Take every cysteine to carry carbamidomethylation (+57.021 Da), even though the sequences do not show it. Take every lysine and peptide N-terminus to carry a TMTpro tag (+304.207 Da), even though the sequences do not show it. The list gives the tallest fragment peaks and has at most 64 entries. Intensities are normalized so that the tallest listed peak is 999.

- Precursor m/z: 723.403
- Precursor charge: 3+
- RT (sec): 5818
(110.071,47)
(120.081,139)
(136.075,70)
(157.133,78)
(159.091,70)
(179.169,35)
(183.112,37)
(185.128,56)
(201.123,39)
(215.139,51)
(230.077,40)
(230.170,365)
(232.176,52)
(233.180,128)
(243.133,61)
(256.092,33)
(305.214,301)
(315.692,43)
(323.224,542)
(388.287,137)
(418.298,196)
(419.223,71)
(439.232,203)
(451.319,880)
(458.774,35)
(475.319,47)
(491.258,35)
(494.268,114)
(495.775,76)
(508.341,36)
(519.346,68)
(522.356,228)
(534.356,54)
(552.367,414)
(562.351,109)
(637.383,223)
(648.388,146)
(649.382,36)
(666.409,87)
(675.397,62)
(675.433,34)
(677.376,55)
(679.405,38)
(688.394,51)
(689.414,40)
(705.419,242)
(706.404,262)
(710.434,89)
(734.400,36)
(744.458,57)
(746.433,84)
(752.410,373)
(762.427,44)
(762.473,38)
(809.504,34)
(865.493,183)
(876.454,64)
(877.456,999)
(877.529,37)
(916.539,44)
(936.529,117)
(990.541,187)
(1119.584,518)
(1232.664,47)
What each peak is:
y1 +K	451.319
y2 +A	522.356
y3 +D	637.383
y4 +D	752.410
y5 +L	865.493
y6 +A	936.529
b1 +I	418.298
b2 +T	519.346
b3 +E	648.388
b4 +N	762.427
b5 +D	877.456
b6 +I	990.541
b7 +Q[Deamidated]	1119.584
b8 +I	1232.664
y4-H2O	734.400
IA-CO internal	157.133
IA internal	185.128
IQ[Deamidated]-CO internal	215.139
ND internal	230.077
IQ[Deamidated] internal	243.133
tag ion	305.214
Leading candidate: ITENDIQ[Deamidated]IALDDAK (confident)
Modified residues: deamidation on Q7
Formula: C82[13C]14H160N18[15N]4O33
Matched intensity: 53%
Bond coverage: 13 of 13
Precursor neutral mass: 2167.187 Da
Order not shown by the fragments: none

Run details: Material from Homo sapiens was analysed. Protease: trypsin. Setup: Orbitrap Exploris 480, HCD.